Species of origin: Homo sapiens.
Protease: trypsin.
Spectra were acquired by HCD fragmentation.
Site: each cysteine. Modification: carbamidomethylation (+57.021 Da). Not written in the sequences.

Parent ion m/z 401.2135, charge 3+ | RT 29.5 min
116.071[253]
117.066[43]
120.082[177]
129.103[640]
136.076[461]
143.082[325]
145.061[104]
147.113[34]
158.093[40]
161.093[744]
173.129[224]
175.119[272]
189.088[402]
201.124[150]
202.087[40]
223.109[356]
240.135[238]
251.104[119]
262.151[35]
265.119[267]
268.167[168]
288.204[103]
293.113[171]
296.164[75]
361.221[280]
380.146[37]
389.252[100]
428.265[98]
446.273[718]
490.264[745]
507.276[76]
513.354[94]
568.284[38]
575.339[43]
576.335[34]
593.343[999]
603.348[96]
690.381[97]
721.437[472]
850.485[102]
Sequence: TSYEKFGTIR (99%)
PTMs: none | Calculated mass: 1200.6139 Da | Mass error: +4.0 ppm | Explained intensity: 63% | Protein: TBC1 domain family member 9 (TBC1D9, Q6ZT07) | Taxon: Homo sapiens | Residues the ladder does not order: T1-S2
Marked peaks: 175.119 y1, 288.204 y2, 389.252 y3, 446.273 y4, 593.343 y5, 721.437 y6, 361.221 y6^2, 850.485 y7, 507.276 y8^2, 189.088 b2, 158.093 y1-NH3, 428.265 y4-H2O, 161.093 a2, 223.109 int. SY-CO, 251.104 int. SY, 265.119 int. YE-CO, 293.113 int. YE, 380.146 int. SYE, 120.082 imm(F), 136.076 imm(Y)